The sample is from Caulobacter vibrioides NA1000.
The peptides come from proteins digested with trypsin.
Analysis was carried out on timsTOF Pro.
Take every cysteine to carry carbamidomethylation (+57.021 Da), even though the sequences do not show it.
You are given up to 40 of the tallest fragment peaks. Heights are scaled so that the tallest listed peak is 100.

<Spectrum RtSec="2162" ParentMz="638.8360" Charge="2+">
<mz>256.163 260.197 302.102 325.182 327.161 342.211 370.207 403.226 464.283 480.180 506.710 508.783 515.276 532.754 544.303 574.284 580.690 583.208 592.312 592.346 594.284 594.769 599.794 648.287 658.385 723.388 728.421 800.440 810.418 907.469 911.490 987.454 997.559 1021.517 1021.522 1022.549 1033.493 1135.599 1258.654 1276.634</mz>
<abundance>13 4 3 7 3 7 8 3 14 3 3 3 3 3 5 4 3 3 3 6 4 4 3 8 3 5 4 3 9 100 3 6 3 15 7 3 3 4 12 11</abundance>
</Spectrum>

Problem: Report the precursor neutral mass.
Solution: The neutral mass is 1275.657 Da, from (m/z − 1.00728) × 2.

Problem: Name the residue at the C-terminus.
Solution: Lysine, symbol K.

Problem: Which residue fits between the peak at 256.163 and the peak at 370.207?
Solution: gap=114.044; residue=asparagine (N); residue mass=114.043

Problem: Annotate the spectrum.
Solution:
* 260.197 = y2+
* 464.283 = y4+
* 592.346 = y5+
* 723.388 = y6+
* 810.418 = y7+
* 907.469 = y8+
* 1021.517 = y9+
* 256.163 = b3+
* 370.207 = b4+
* 342.211 = a4+

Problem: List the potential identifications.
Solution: AALNPSMQGFIK
Posterior probability: 0.99